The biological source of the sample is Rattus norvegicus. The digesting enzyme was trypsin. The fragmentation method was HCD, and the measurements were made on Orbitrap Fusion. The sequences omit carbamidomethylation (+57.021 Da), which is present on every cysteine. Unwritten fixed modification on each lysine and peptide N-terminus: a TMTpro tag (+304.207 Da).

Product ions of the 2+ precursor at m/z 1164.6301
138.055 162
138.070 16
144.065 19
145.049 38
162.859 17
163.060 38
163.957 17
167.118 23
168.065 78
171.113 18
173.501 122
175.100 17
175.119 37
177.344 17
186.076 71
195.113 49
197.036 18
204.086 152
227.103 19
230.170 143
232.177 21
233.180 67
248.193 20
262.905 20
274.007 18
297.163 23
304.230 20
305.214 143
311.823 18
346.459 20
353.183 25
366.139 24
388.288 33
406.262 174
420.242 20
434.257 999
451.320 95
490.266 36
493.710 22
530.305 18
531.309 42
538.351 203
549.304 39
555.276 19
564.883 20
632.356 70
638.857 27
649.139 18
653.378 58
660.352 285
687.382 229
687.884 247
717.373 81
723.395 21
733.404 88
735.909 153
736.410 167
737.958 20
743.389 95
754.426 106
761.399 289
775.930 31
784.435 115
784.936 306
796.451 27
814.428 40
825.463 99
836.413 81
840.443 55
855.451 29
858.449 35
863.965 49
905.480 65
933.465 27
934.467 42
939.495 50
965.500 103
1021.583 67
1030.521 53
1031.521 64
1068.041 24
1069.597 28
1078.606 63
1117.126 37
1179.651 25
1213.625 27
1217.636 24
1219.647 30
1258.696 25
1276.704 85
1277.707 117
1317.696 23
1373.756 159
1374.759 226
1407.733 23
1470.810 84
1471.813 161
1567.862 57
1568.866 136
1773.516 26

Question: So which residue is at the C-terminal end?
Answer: Lysine (K).

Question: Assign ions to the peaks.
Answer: int. PP-CO (167.12); int. VA (171.11); int. PP (195.11); int. PE (227.10); whole tag (305.21); int. PPTG (353.18); a1 (406.26); b1 (434.26); y1 (451.32); int. PPPPT (490.27); b2 (531.31); y2 (538.35); int. PPTGPV (549.30); a3 (632.36); y10++ (638.86); y3 (653.38); b3 (660.35); y11++ (687.38); y11++ iso1 (687.88); a4 (733.40); y12++ (735.91); y4-H2O (736.41); b4-H2O (743.39); y4 (754.43); b4 (761.40); y13-NH3++ (775.93); y13++ (784.44); y5 (825.46); b5-H2O (840.44); b5 (858.45); y16-NH3++ (939.50); y7 (1021.58); y8 (1078.61); y9 (1179.65); y10-H2O (1258.70); y10 (1276.70); y10 iso1 (1277.71); y11 (1373.76); y11 iso1 (1374.76); y12 (1470.81); y13 (1567.86)

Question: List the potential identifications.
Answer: EPETPPPPTGPVATDSK
Reliability: firm

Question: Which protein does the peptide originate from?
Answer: UPF0235 protein C15orf40 homolog (Q505I4), residues 17 to 33; it is shared, with other genes numbering 3.